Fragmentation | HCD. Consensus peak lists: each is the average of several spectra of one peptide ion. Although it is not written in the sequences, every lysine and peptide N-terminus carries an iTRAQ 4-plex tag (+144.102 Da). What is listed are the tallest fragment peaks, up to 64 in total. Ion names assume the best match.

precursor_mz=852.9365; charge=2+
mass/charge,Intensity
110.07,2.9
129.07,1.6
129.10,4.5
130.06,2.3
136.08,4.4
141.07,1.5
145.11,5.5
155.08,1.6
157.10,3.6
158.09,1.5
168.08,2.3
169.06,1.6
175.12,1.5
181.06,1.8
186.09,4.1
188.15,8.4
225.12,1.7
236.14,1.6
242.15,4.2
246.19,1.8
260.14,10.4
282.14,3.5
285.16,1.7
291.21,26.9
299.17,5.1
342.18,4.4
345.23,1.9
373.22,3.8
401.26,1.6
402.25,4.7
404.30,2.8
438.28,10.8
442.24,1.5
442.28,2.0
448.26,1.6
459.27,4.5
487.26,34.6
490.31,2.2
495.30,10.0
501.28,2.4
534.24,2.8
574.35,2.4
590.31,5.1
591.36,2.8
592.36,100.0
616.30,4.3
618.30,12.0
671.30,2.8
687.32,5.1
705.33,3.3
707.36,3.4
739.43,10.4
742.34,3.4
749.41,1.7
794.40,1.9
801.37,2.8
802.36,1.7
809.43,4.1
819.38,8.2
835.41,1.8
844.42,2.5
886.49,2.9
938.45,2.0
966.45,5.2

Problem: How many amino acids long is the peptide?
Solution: Residues: 12.

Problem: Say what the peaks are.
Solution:
cleaved tag 145.11
int PG 155.08
b1 260.14
y1 291.21
a2 345.23
b2 373.22
y2 438.28
a3 459.27
b3 487.26
y3 495.30
y4-H2O 574.35
a4 590.31
y4 592.36
b4 618.30
b5-H2O 687.32
b5 705.33
y5 739.43
b6-H2O 801.37
b6-H2O isotope 802.36
b6 819.38
parent-NH3^2 844.42
y6 886.49
a7 938.45
b7 966.45

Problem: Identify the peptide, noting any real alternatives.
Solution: DINMSNFFPGFK
Posterior probability: 0.99

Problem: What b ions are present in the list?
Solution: b1, b2, b3, b4, b5, b6 and b7.

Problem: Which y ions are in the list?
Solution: y1, y2, y3, y4, y5 and y6.

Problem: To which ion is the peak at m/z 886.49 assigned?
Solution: The peak at m/z 886.49 is the ion y6, which here means the last 6 residues (FFPGFK), charge 1+.